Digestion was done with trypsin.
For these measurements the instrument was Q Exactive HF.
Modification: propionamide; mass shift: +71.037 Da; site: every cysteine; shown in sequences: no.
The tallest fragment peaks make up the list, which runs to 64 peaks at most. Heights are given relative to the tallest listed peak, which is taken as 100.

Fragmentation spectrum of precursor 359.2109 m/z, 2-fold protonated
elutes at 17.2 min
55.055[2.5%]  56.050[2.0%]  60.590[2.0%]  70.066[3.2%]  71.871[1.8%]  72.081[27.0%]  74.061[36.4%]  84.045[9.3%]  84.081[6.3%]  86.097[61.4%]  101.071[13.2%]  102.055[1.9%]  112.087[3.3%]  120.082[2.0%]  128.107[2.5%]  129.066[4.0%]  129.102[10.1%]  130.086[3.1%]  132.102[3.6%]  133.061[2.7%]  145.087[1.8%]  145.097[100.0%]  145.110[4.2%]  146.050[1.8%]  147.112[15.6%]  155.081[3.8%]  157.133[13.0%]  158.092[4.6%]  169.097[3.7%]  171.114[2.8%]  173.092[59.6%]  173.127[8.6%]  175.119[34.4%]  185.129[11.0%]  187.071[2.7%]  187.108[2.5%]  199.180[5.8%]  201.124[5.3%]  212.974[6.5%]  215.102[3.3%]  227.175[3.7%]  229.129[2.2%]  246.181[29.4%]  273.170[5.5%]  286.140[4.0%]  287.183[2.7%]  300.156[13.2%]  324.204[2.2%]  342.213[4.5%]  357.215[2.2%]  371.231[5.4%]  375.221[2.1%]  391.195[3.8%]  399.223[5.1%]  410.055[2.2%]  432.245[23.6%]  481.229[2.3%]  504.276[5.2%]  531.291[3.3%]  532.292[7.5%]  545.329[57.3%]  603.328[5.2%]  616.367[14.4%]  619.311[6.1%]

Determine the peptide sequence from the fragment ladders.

A neutral mass of 716.407 Da follows from the precursor at m/z 359.2109 with charge 2+.

Reading the y ions from the C-terminus, with water plus a proton (19.018) as the start:
y1 147.112: +128.094 = K
y2 246.181: +99.069 = V
y3 375.221: +129.040 = E
y4 432.245: +57.024 = G
y5 545.329: +113.084 = L/I
y6 616.367: +71.038 = A
The gap from the last y ion to the whole peptide (MH+) is 101.05, which corresponds to T

The match is the peptide TALGEVK. Its calculated mass is 716.407 Da. The mass differences alone cannot distinguish L from I.

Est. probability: 0.99
Peak annotations: [(72.081, "imm. V"), (74.061, "a1"), (84.045, "imm. E-H2O"), (84.081, "imm. K-NH3"), (86.097, "imm. L/I"), (102.055, "imm. E"), (129.102, "y1-H2O"), (130.086, "y1-NH3"), (145.097, "a2"), (147.112, "y1"), (155.081, "b2-H2O"), (157.133, "int(AL-CO)"), (171.114, "int(LG)"), (173.092, "b2"), (185.129, "int(AL)"), (187.071, "int(GE)"), (246.181, "y2"), (273.170, "y5 2+"), (286.140, "int(GEV)"), (300.156, "int(LGE)"), (357.215, "y3-H2O"), (375.221, "y3"), (399.223, "int(LGEV)"), (432.245, "y4"), (545.329, "y5"), (616.367, "y6")]